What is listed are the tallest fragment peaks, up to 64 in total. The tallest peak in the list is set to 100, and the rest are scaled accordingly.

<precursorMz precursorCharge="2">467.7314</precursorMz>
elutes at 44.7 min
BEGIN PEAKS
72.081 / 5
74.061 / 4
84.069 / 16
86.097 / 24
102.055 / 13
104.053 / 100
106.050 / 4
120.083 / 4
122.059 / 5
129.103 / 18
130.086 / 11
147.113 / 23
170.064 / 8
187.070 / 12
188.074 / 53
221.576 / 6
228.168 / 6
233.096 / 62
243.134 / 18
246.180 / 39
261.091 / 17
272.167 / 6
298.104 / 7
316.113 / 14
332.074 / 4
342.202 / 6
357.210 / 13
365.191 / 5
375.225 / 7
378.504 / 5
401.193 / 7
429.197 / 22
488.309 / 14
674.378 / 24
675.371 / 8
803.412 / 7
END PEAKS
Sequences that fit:
  MEGELEVK: 99%
Elemental formula: C39H67N9O15S
Precursor error: +0.5 ppm
Cleavages seen: 6 of 7
Species: Streptococcus pneumoniae
Observed mass: 933.448 Da
Peak labels: 147.113 is y1, 246.180 is y2, 375.225 is y3, 488.309 is y4, 674.378 is y6, 803.412 is y7, 261.091 is b2, 129.103 is y1-H2O, 130.086 is y1-NH3, 357.210 is y3-H2O, 233.096 is a2, 187.070 is int(EG), 243.134 is int(EL), 298.104 is int(EGE-H2O), 316.113 is int(EGE), 342.202 is int(LEV), 429.197 is int(EGEL), 72.081 is imm(V), 86.097 is imm(L/I), 102.055 is imm(E), 104.053 is imm(M)

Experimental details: Species in the dataset: Streptococcus pneumoniae TIGR4 and Streptococcus pneumoniae D39. For digestion, trypsin was used. The data come from Q Exactive HF.